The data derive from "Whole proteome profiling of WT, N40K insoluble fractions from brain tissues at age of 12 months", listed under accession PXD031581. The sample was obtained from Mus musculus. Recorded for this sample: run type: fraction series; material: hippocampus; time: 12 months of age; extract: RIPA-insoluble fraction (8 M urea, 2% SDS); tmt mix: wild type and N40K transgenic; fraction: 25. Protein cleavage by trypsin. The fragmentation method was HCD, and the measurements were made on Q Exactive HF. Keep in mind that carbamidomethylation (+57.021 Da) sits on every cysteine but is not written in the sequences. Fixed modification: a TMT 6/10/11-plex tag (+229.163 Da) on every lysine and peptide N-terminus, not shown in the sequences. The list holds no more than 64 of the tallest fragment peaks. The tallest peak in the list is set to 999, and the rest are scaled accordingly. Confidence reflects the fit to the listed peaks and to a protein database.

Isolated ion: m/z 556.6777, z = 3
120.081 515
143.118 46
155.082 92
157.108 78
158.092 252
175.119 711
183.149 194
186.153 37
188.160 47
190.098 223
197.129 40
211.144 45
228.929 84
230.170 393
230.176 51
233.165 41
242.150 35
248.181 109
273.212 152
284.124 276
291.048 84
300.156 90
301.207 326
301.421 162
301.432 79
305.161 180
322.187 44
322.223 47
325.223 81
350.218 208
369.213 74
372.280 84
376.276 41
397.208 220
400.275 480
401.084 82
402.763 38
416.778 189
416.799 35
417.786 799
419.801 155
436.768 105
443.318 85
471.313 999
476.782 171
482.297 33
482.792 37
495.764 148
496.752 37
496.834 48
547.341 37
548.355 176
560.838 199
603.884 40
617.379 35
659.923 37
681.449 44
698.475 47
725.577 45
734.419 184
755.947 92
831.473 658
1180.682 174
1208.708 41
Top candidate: AVAPLRPGELLFR (confident)
PTMs: only the fixed ones
Molecular formula: C75[13C]4H131N20[15N]O18
Mass error: +1.6 ppm
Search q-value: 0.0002
From protein: Histone-lysine N-methyltransferase SMYD3 (Smyd3, Q9CWR2)
Protein's organism: Mus musculus
Marked peaks: immonium F at 120.08; int. PG at 155.08; y1-H2O at 157.11; y1-NH3 at 158.09; y1 at 175.12; int. PL-CO at 183.15; int. PL at 211.14; tag ion at 230.17; a1 at 273.21; int. PGE at 284.12; int. GEL at 300.16; b1 at 301.21; y2-NH3 at 305.16; y2 at 322.19; a2 at 372.28; int. PGEL at 397.21; b2 at 400.28; a3 at 443.32; b3 at 471.31; y4 at 548.36; b9^2 at 560.84; b10^2 at 617.38; b5 at 681.45; y6 at 734.42; y7 at 831.47; y10-NH3 at 1180.68